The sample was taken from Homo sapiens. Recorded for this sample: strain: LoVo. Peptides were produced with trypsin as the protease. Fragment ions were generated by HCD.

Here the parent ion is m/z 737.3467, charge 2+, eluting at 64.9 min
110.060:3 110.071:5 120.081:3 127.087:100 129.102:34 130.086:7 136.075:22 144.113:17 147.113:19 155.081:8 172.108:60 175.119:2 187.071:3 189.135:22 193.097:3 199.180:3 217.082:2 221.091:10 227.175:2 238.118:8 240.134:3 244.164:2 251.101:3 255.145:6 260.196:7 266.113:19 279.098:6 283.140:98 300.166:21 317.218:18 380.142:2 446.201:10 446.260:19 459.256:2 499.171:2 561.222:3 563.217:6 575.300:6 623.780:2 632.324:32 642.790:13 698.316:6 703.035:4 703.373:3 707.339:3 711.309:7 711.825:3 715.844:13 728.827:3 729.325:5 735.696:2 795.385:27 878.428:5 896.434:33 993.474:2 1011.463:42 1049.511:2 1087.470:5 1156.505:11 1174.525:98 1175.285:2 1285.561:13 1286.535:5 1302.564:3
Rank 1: [+43.0058]-KQYDTYGEEGLK
How sure: 0.99
Mass error: +0.3 ppm
Intensity explained: 71%
Observed mass: 1472.679 Da
Residues the ladder does not order: none
What each peak is:
* 129.102 = y1-H2O
* 130.086 = y1-NH3
* 136.075 = imm(Y)
* 144.113 = a1
* 147.113 = y1
* 172.108 = b1
* 187.071 = int. GE
* 193.097 = int. YG-CO
* 217.082 = int. DT
* 221.091 = int. YG
* 251.101 = int. YD-CO
* 260.196 = y2
* 279.098 = int. YD
* 283.140 = b2-NH3
* 300.166 = b2
* 317.218 = y3
* 380.142 = int. YDT
* 446.201 = b3-NH3
* 446.260 = y4
* 575.300 = y5
* 632.324 = y6
* 642.790 = y11-H2O^2+
* 728.827 = prec-NH3^2+
* 729.325 = prec-NH3^2+ M+1
* 795.385 = y7
* 878.428 = y8-H2O
* 896.434 = y8
* 1011.463 = y9
* 1156.505 = y10-H2O
* 1174.525 = y10
* 1285.561 = y11-NH3